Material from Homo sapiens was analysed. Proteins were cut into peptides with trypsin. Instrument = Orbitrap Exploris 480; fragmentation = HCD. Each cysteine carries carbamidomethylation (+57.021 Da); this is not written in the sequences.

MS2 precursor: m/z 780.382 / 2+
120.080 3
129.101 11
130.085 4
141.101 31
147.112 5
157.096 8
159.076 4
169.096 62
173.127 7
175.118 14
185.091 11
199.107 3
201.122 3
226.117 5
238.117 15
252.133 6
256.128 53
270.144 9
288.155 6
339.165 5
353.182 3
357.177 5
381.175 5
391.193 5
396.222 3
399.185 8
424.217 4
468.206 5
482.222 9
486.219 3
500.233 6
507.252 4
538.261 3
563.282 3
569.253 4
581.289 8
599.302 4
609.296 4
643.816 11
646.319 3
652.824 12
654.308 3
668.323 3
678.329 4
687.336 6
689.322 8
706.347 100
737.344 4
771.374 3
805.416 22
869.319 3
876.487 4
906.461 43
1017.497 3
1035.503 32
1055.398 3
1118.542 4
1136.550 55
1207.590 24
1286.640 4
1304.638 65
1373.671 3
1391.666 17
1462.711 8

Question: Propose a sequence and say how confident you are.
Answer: PASPATETVPAFSER
Estimated confidence: 99%

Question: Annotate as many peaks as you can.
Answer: 175.118: y1 | 391.193: y3 | 538.261: y4 | 609.296: y5 | 706.347: y6 | 805.416: y7 | 906.461: y8 | 1035.503: y9 | 1136.550: y10 | 1207.590: y11 | 1304.638: y12 | 652.824: y12++ | 1391.666: y13 | 1462.711: y14 | 169.096: b2 | 256.128: b3 | 353.182: b4 | 424.217: b5 | 654.308: b7 | 689.322: y6-NH3 | 1017.497: y9-H2O | 1118.542: y10-H2O | 1286.640: y12-H2O | 643.816: y12-H2O++ | 1373.671: y13-H2O | 687.336: y13-H2O++ | 238.117: b3-H2O | 507.252: b6-H2O | 737.344: b8-H2O | 141.101: a2 | 396.222: a5 | 771.374: parent-H2O++ | 157.096: SP-CO internal | 159.076: AS internal | 173.127: TV-CO internal | 185.091: SP internal | 201.122: TV internal | 252.133: PAT-H2O internal | 270.144: PAT internal | 357.177: SPAT internal | 399.185: PATE internal | 500.233: PATET internal | 599.302: PATETV internal | 120.080: imm F

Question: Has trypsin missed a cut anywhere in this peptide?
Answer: None present.

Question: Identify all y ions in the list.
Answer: y1, y3, y4, y5, y6, y7, y8, y9, y10, y11, y12, y13 and y14.